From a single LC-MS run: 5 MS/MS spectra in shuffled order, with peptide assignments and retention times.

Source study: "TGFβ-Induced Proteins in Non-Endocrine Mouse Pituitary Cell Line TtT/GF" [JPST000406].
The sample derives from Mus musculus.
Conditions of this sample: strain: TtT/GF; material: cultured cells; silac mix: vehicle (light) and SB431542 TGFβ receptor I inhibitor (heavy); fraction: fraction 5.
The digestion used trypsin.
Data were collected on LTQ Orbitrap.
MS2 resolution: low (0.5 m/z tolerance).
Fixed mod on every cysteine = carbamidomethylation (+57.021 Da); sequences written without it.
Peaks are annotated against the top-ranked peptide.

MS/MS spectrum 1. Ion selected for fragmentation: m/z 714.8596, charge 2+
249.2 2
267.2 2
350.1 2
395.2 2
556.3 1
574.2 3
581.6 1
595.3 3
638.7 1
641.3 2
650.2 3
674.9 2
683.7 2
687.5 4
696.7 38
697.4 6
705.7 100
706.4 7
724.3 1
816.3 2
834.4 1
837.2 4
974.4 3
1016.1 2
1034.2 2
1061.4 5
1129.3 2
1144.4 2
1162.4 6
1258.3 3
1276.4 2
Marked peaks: [(395.2, "y(3) +LEK(+6.02)"), (595.3, "y(5) +AE"), (837.2, "y(7) +LE"), (974.4, "y(8) +H"), (1061.4, "y(9) +S"), (1162.4, "y(10) +T"), (650.2, "y(11)++ +H"), (1034.2, "b(9)"), (1276.4, "b(11) +LE"), (1144.4, "y(10)-H2O"), (641.3, "y(11)-H2O++"), (350.1, "b(3)-H2O"), (574.2, "b(5)-H2O"), (816.3, "b(7)-H2O"), (1016.1, "b(9)-H2O"), (1258.3, "b(11)-H2O"), (705.7, "precursor-H2O++")]
Top hit: EHTSHLEAELEK(+6.02)
Confidence: firm
Elution time: 30.1 minutes

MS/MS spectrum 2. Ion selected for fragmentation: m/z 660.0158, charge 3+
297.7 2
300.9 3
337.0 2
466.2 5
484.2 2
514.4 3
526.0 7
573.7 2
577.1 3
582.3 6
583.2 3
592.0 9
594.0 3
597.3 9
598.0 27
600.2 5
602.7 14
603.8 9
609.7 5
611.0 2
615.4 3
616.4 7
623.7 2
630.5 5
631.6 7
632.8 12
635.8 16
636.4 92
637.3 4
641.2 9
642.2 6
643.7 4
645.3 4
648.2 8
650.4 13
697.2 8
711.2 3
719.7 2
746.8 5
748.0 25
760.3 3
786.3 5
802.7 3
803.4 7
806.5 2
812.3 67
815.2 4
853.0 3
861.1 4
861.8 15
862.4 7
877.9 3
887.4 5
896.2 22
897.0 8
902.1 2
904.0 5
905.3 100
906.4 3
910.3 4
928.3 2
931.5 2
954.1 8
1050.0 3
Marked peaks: [(786.3, "y(7)"), (887.4, "y(8) +T"), (526.0, "y(9)++ +Y"), (697.2, "y(12)++ +MVL"), (812.3, "y(14)++ +ET"), (861.8, "y(15)++ +V"), (905.3, "y(16)++ +S"), (954.1, "y(17)++ +P"), (636.4, "y(17)+++"), (484.2, "b(5)"), (928.3, "b(9)"), (597.3, "b(11)++ +YT"), (748.0, "y(13)++ or b(14)-H2O++"), (897.0, "y(16)-NH3++ or y(16)-H2O++")]
Top hit: APSVETMVLYTGEK(+6.02)PSEK(+6.02)
Confidence: firm
Elution time: 58.0 minutes

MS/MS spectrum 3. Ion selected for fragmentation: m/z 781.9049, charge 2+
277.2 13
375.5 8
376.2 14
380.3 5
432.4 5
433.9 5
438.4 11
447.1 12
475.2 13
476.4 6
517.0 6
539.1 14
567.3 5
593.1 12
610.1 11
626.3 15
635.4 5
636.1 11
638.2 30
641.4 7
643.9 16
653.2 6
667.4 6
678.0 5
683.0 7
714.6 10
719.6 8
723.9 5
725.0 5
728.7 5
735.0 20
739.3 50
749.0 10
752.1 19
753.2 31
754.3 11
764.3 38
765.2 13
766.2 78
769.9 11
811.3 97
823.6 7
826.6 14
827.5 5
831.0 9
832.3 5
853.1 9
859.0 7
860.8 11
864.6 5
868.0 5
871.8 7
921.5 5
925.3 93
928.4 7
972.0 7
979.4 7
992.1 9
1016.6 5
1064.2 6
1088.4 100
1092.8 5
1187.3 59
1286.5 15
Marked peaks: [(567.3, "y(4)"), (811.3, "y(6) +PF"), (925.3, "y(7) +N"), (1088.4, "y(8) +Y"), (1187.3, "y(9) +V"), (1286.5, "y(10) +V"), (643.9, "y(10)++"), (277.2, "b(2) +YL"), (376.2, "b(3) +V"), (475.2, "b(4) +V"), (638.2, "b(5) +Y"), (752.1, "b(6) +N"), (832.3, "b(7)-NH3"), (979.4, "b(8)-NH3"), (476.4, "b(4) isotope")]
Top hit: YLVVYNPFEQER(+6.02)
Confidence: firm
Elution time: 79.0 minutes

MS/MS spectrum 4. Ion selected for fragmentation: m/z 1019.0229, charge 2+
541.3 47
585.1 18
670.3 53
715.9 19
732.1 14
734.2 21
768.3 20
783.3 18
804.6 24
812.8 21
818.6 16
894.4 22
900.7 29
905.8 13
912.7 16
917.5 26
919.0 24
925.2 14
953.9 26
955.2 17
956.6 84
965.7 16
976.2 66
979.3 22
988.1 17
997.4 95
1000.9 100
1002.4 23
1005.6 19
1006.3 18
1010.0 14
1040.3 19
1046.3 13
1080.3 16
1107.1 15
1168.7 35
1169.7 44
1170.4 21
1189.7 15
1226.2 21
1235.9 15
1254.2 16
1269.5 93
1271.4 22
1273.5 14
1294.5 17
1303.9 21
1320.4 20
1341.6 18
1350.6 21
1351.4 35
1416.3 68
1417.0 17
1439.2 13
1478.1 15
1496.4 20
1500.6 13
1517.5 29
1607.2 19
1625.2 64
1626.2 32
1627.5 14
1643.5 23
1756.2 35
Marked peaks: [(541.3, "y(4)"), (670.3, "y(5) +E"), (783.3, "y(6) +I"), (1040.3, "y(8) +QE"), (1168.7, "y(9) +Q"), (1269.5, "y(10) +T"), (1517.5, "y(12) +TF"), (919.0, "y(15)++ +SMT"), (768.3, "b(7)"), (997.4, "b(9) +TQ"), (1496.4, "b(13)"), (894.4, "y(7)-H2O"), (1500.6, "y(12)-NH3"), (979.3, "b(9)-H2O"), (1350.6, "b(12)-NH3"), (1010.0, "precursor-H2O++")]
Top hit: SISMTTFTQQEIEFLQK(+6.02)
Confidence: firm
Elution time: 91.5 minutes

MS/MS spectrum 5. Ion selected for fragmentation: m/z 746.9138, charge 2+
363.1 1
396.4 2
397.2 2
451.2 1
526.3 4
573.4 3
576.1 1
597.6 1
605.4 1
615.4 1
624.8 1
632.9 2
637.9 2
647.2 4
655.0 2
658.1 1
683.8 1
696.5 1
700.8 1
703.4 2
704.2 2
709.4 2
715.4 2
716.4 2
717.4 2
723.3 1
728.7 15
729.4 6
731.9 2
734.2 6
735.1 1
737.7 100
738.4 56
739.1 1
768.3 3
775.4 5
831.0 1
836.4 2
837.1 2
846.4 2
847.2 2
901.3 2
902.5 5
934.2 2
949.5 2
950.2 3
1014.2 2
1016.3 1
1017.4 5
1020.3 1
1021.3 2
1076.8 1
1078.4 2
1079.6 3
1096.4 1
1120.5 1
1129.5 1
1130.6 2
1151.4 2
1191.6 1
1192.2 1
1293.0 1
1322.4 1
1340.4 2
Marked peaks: [(397.2, "y(3) +LMK(+6.02)"), (526.3, "y(4) +E"), (768.3, "y(6) +LE"), (902.5, "y(7) +K(+6.02)"), (1017.4, "y(8) +D"), (1130.6, "y(9) +I"), (647.2, "y(10)++ +Y"), (1340.4, "b(11)"), (573.4, "b(5)-H2O"), (949.5, "b(8)-H2O"), (950.2, "b(8)-NH3"), (1079.6, "b(9)-NH3"), (737.7, "precursor-H2O++")]
Top hit: QAYIDK(+6.02)LEELMK(+6.02)
Confidence: firm
Elution time: 77.3 minutes